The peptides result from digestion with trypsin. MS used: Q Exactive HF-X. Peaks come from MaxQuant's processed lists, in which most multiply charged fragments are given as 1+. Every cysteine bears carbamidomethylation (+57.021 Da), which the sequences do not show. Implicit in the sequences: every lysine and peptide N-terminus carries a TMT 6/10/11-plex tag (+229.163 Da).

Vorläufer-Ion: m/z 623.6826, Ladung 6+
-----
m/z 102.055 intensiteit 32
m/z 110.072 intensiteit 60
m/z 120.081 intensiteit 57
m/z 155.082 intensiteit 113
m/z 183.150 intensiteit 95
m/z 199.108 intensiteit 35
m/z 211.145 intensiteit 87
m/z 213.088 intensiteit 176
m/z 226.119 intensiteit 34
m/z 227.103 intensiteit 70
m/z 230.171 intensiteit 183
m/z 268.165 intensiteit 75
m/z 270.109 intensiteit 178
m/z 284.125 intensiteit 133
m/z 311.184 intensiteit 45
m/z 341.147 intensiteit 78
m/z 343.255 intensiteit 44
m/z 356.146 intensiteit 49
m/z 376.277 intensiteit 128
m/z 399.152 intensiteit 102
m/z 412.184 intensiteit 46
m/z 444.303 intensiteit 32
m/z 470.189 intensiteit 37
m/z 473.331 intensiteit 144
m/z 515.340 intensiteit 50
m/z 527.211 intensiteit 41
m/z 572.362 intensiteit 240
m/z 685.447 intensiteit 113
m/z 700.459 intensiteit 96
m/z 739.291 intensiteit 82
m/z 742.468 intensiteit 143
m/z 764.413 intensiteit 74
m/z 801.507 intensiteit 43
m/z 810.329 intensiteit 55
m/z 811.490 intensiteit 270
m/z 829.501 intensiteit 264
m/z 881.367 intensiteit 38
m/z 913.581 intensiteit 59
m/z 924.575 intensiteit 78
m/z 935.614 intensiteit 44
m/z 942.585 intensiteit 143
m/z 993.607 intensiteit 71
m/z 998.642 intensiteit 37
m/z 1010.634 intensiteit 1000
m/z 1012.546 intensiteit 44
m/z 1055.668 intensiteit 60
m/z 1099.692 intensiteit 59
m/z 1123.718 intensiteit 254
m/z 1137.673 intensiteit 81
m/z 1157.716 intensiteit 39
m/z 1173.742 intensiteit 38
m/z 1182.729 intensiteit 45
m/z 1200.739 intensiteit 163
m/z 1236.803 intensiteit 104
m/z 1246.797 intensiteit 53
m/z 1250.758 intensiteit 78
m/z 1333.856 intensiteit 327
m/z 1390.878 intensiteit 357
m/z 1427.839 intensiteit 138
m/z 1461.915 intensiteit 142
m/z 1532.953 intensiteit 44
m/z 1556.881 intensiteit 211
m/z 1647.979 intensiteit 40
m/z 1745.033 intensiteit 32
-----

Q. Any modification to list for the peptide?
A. No, nothing to report.

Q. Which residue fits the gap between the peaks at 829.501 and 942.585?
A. Gap of 113.084 observed, consistent with residue mass 113.084 for leucine or isoleucine (L/I).

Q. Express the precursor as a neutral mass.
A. 3736.052 Da; that is (m/z − 1.00728) times 6.

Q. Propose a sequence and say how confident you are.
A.
1. LTAGLGSLIPEGDAGPDAAGPDAAGPLLPGRPQVK: very high

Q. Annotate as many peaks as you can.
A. 1010.634 -> y7 | 1390.878 -> y11 | 1333.856 -> y10 | 811.490 -> b7-H2O | 829.501 -> b7 | 1123.718 -> y8 | 572.362 -> b4 | 230.171 -> tag ion | 270.109 -> GPD internal | 213.088 -> PD internal | 742.468 -> b6 | 942.585 -> b8 | 1461.915 -> y12 | 284.125 -> PEG internal | 376.277 -> y1 | 685.447 -> b5 | 155.082 -> GP internal | 1236.803 -> y9 | 399.152 -> PEGD internal | 700.459 -> y4 | 183.150 -> IP-CO internal | 211.145 -> IP internal | 924.575 -> b8-H2O | 341.147 -> DAGP internal | 268.165 -> GPL internal | 993.607 -> y7-NH3 | 227.103 -> PE internal | 1055.668 -> b9 | 913.581 -> y6 | 515.340 -> b3 | 412.184 -> PDAAG internal | 311.184 -> PGR internal | 1532.953 -> y13 | 343.255 -> b1 | 801.507 -> a7 | 527.211 -> PEGDAG internal | 1647.979 -> y14 | 470.189 -> PEGDA internal | 199.108 -> PE-CO internal | 226.119 -> PQ internal | 102.055 -> E immonium | 1745.033 -> y15 | 444.303 -> b2

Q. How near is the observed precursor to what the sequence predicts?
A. m/z (calc) = 623.6834; error = -1.2 ppm.

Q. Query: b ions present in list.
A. b1, b2, b3, b4, b5, b6, b7, b8 and b9.

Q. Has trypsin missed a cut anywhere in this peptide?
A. None were missed.

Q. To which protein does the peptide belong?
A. Carboxypeptidase D (CPD, O75976), residues 99 to 133.